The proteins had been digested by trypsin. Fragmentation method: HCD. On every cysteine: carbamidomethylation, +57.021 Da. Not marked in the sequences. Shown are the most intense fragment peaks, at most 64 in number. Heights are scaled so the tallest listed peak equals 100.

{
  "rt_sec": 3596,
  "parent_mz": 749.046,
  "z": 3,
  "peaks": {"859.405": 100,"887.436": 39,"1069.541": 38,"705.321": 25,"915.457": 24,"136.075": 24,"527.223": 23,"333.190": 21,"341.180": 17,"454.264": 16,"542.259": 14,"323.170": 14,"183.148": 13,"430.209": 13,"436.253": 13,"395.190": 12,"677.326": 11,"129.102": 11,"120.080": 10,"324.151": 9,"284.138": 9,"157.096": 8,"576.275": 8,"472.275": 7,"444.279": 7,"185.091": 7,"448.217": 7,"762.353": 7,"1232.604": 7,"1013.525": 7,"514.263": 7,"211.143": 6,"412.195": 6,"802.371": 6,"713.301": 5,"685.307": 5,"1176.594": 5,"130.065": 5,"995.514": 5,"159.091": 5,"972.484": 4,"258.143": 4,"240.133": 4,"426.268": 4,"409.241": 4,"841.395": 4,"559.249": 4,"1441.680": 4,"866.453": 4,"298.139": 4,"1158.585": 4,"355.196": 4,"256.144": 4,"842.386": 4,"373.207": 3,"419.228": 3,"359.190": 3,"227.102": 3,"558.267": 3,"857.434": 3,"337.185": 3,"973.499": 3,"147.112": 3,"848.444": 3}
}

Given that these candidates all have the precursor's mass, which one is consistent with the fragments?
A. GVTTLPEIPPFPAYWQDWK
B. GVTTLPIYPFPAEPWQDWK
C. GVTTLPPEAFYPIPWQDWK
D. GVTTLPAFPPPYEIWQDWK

Best fit: C
b and y ions that find a matching peak: 10 for A, 12 for B, 18 for C and 10 for D.

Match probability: 0.99
Fragment ions: 147.11 is y1, 333.19 is y2, 448.22 is y3, 576.28 is y4, 762.35 is y5, 859.41 is y6, 430.21 is y6²⁺, 972.48 is y7, 1069.54 is y8, 1232.60 is y9, 887.44 is y14²⁺, 157.10 is b2, 258.14 is b3, 359.19 is b4, 472.28 is b5, 866.45 is b9, 1013.53 is b10, 1176.59 is b11, 558.27 is y4-H2O, 559.25 is y4-NH3, 841.40 is y6-H2O, 842.39 is y6-NH3, 240.13 is b3-H2O, 341.18 is b4-H2O, 454.26 is b5-H2O, 848.44 is b9-H2O, 995.51 is b10-H2O, 1158.59 is b11-H2O, 129.10 is a2, 444.28 is a5, 183.15 is int LP-CO, 211.14 is int LP, 227.10 is int PE, 256.14 is int PW-CO, 284.14 is int PW, 298.14 is int PEA, 324.15 is int PPE, 395.19 is int PPEA, 409.24 is int TLPP, 412.20 is int PWQ, 527.22 is int PWQD, 542.26 is int PPEAF, 705.32 is int PPEAFY, 713.30 is int PWQDW, 120.08 is imm F, 136.08 is imm Y, 159.09 is imm W